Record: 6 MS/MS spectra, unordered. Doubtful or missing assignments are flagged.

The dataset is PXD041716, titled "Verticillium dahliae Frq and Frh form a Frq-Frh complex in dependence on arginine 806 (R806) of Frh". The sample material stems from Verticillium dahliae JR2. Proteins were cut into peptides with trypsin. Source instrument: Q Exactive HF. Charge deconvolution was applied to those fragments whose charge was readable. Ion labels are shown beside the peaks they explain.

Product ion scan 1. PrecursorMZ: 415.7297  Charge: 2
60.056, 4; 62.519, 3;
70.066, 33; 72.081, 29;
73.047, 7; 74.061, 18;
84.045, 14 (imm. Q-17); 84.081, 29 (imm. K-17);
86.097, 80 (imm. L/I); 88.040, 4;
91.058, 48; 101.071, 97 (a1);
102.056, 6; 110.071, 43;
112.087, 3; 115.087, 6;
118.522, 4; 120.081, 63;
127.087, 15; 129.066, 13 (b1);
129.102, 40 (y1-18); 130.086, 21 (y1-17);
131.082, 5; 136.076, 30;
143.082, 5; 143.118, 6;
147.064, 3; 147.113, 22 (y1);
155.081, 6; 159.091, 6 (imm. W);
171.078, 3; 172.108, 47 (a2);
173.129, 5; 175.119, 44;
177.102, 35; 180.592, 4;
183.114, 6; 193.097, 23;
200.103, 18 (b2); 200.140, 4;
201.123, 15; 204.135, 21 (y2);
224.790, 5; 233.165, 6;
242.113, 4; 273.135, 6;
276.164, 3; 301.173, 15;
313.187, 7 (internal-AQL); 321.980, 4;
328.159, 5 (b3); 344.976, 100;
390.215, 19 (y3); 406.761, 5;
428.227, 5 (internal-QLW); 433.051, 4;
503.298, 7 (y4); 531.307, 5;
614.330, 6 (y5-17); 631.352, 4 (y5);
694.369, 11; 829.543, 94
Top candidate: [Carbamidomethyl]-AAQLWGK
Reliability: leaning

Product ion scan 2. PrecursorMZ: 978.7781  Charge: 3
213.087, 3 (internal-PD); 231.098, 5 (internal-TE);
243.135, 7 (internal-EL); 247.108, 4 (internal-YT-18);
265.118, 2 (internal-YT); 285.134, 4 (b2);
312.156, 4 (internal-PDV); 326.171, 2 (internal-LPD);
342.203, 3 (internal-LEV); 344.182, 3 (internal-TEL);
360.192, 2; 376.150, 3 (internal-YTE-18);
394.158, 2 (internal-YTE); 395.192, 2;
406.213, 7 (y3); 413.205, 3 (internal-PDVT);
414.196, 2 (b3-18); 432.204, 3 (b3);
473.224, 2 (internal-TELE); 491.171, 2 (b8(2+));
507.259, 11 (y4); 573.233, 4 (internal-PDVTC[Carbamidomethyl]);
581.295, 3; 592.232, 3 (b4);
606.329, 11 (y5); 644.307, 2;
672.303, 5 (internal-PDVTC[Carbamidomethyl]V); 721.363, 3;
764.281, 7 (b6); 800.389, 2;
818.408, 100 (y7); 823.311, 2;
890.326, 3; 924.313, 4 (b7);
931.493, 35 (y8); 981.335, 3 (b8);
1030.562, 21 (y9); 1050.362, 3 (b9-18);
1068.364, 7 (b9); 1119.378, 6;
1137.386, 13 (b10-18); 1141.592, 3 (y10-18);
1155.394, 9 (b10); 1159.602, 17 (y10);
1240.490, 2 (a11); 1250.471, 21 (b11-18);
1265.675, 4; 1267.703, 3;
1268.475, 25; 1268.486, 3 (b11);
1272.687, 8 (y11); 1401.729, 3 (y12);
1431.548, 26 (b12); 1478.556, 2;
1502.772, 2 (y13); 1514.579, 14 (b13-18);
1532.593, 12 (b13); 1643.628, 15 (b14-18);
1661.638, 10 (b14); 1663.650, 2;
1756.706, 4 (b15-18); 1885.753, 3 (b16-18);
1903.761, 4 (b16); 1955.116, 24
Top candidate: HFFC[Carbamidomethyl]GDC[Carbamidomethyl]GSSLYTELEVLPDVTC[Carbamidomethyl]VK at M+1
Reliability: confident
Mods: carbamidomethylation on C4, carbamidomethylation on C7 and carbamidomethylation on C23
Theoretical neutral mass: 2932.3082 Da

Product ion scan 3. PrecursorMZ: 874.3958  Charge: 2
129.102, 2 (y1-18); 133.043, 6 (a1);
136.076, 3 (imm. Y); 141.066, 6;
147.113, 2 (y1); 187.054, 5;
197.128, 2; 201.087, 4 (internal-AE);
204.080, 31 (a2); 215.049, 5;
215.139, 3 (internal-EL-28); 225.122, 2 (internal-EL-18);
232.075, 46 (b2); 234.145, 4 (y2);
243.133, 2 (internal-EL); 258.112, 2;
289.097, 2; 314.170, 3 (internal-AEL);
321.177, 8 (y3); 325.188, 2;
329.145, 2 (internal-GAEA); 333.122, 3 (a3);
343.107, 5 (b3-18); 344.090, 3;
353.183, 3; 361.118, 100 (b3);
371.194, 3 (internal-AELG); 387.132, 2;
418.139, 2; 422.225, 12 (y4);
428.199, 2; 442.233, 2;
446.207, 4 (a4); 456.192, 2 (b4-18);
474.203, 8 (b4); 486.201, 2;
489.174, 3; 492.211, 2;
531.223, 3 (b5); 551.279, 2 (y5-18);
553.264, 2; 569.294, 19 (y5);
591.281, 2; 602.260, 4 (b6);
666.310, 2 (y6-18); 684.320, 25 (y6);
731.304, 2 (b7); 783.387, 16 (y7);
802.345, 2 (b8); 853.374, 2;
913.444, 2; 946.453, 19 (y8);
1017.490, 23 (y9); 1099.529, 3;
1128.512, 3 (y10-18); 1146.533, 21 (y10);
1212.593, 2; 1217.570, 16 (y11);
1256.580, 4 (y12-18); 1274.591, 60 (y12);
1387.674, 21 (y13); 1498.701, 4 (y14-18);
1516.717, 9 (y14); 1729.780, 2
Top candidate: C[Carbamidomethyl]AELGAEAYVDFTSSK
Reliability: confident
Mods: carbamidomethylation on C1
Theoretical neutral mass: 1746.7771 Da
Mass error: -0.0 ppm
Cleavage: one end was not made by the enzyme

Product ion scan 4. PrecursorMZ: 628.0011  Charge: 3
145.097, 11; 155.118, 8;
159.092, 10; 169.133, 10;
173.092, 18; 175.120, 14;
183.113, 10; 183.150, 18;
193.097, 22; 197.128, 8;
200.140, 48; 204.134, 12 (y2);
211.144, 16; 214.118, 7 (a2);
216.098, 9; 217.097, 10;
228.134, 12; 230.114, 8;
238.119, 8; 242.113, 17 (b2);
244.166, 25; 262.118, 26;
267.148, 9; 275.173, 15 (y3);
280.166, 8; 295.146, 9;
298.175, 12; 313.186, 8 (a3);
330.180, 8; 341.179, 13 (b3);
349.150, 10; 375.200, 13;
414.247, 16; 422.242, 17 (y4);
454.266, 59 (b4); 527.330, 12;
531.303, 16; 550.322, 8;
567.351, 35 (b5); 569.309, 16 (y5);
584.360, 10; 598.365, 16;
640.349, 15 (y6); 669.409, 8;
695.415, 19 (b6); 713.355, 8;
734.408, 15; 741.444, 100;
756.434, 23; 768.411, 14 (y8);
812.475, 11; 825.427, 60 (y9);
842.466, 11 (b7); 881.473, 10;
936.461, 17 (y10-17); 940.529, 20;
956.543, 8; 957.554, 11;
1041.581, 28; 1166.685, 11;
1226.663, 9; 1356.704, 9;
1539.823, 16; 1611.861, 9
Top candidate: [Carbamidomethyl]-SPVILQFSQGGAAFFAGK
Reliability: leaning

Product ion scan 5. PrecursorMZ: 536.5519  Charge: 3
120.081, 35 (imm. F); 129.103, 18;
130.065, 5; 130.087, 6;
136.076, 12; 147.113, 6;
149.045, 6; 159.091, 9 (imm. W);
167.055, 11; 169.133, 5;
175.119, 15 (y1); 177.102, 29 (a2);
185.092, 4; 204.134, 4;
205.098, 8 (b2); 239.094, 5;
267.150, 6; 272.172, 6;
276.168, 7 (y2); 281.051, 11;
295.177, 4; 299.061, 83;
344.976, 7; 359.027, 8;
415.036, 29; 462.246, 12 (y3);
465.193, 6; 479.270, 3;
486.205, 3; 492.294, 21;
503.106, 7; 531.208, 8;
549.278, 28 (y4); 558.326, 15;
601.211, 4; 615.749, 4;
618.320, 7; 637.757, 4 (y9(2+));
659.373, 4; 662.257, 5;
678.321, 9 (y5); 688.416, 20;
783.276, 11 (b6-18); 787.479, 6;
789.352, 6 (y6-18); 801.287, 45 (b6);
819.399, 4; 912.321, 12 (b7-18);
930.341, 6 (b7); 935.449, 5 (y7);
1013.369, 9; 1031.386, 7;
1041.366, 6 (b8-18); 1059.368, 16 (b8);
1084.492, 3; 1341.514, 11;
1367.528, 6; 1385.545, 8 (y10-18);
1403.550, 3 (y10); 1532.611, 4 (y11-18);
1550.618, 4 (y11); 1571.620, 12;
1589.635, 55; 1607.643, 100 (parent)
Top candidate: GFEWDKEESWTR with a calcium ion in place of two protons (+37.947 Da) (unlocalised)
Reliability: fairly confident

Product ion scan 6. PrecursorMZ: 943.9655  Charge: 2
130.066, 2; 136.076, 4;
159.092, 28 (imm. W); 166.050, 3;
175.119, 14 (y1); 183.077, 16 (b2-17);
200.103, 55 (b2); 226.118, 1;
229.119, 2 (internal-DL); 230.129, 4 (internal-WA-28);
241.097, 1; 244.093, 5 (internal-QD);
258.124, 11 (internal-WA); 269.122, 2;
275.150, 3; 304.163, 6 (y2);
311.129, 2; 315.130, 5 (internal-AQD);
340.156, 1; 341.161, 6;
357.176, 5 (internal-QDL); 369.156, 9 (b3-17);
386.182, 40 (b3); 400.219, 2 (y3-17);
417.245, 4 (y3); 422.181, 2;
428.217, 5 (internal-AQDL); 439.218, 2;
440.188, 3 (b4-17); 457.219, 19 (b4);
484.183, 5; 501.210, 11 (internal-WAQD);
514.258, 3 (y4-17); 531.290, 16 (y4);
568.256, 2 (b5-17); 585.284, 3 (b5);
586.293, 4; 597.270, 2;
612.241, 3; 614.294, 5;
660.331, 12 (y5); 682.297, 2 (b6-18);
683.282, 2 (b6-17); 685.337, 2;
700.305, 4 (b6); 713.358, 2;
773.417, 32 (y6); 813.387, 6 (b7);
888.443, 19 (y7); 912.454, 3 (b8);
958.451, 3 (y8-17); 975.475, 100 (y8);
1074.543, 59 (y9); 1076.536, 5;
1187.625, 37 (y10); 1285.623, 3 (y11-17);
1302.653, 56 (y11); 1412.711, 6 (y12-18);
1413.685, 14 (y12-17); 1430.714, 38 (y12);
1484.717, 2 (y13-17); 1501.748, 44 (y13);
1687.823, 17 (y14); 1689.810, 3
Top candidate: AQWAQDLVSDLENLER
Reliability: confident
Mods: none
Theoretical neutral mass: 1885.9170 Da
Mass error: -0.3 ppm
Cleavage: one end was not made by the enzyme